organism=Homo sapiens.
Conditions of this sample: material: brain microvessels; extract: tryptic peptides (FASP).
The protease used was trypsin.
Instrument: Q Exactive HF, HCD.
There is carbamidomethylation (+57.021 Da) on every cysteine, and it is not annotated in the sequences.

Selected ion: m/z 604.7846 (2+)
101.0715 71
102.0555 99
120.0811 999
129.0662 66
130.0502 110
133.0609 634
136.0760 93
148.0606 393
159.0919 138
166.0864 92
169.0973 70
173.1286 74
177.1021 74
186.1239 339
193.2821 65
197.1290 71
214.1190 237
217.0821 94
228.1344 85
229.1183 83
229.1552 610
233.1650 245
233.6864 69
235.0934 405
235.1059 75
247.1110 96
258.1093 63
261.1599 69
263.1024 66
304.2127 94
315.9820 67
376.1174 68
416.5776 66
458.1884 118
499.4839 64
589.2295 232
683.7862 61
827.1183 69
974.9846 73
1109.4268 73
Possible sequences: {"NVEDMVQFIN": "fair, 75%"}
Measured neutral mass: 1207.555 Da
Marked peaks: 101.0715 immonium Q; 102.0555 immonium E; 120.0811 immonium F; 133.0609 y(1); 186.1239 a(2); 214.1190 b(2); 228.1344 y(2)-H2O; 229.1183 y(2)-NH3; 233.1650 internal-FI-CO; 261.1599 internal-FI; 376.1174 internal-EDM; 458.1884 b(4); 589.2295 b(5)